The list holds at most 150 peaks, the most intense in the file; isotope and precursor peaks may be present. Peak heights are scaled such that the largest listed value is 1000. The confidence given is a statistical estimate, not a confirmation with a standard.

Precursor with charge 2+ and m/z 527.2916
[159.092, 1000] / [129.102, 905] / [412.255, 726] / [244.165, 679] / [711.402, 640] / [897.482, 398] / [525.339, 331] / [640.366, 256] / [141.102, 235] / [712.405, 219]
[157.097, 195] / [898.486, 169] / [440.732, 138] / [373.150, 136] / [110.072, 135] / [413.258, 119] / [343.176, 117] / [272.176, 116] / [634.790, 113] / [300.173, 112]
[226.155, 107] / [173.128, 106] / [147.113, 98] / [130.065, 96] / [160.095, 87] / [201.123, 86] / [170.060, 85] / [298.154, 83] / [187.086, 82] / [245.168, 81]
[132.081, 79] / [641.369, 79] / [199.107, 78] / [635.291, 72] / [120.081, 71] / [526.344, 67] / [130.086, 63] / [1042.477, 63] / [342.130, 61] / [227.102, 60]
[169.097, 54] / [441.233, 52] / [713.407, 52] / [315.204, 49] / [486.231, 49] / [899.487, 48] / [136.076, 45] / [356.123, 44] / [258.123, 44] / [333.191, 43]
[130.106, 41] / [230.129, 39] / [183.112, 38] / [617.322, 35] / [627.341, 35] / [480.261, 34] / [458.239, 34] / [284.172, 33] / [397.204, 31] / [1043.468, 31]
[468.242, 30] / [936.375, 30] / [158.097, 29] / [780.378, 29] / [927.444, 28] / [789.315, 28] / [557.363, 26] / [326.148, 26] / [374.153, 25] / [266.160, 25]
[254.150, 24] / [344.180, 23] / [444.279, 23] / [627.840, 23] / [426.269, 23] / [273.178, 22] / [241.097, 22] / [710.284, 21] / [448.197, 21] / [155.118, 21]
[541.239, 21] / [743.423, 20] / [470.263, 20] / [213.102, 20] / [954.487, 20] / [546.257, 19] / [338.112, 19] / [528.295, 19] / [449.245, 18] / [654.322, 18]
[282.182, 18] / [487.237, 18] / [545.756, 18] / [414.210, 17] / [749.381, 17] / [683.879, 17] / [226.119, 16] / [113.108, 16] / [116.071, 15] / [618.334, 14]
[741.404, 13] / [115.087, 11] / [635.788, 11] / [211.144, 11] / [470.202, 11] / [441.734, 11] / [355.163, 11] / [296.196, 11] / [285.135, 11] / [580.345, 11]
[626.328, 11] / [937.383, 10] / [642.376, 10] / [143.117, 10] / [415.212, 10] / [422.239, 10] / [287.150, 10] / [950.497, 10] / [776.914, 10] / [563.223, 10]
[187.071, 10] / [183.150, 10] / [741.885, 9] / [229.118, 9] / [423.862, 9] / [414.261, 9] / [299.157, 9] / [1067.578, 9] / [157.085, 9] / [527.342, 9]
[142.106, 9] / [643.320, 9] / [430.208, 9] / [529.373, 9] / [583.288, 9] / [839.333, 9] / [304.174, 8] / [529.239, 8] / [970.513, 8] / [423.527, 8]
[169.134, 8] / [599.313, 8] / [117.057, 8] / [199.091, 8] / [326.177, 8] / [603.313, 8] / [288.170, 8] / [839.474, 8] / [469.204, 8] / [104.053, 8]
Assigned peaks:
* 147.11 = y1
* 244.17 = y2
* 315.20 = y3
* 412.26 = y4
* 525.34 = y5
* 640.37 = y6
* 711.40 = y7
* 897.48 = y8
* 449.25 = y8 2+
* 157.10 = b1
* 343.18 = b2
* 414.21 = b3
* 529.24 = b4
* 130.09 = y1-NH3
* 226.16 = y2-H2O
* 440.73 = y8-NH3 2+
* 129.10 = a1
* 141.10 = internal PA-CO
* 169.10 = internal PA
* 183.15 = internal IP-CO
* 187.07 = internal AD
* 201.12 = internal DI-CO
* 211.14 = internal IP
* 229.12 = internal DI
* 230.13 = internal WA-CO
* 258.12 = internal WA
* 282.18 = internal IPA
* 373.15 = internal WAD
* 486.23 = internal WADI
* 159.09 = imm W
* 130.11 = a1 M+1
* 142.11 = internal PA-CO M+1
* 160.10 = imm W M+1
* 245.17 = y2 M+1
* 344.18 = b2 M+1
* 374.15 = internal WAD M+1
* 413.26 = y4 M+1
* 414.26 = y4 M+2
* 441.23 = y8-NH3 2+ M+1
* 441.73 = y8-NH3 2+ M+2
* 487.24 = internal WADI M+1
* 526.34 = y5 M+1
* 527.34 = y5 M+2
* 641.37 = y6 M+1
* 642.38 = y6 M+2
* 712.41 = y7 M+1
* 713.41 = y7 M+2
* 898.49 = y8 M+1
* 899.49 = y8 M+2
Call: [+43.0058]-IWADIPAPK (confident)
Modified residues: carbamylation on the N-terminus | Calculated mass: 1052.5655 Da | Error: +3.0 ppm | Share of listed intensity explained: 72% | Cleavages seen: 8 of 8 | Source protein: Alpha-aminoadipic semialdehyde dehydrogenase (ALDH7A1, P49419) | Position in protein: 101-109 | Organism: Homo sapiens | Residues the ladder does not order: none

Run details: The sample is from Homo sapiens. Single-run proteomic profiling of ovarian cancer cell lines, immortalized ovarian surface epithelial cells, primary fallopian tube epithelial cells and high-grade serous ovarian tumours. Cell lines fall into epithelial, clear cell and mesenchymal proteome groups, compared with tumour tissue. Sample conditions: material: cell line; strain: SNU119. Proteolysis: trypsin. Fragmentation was done with HCD.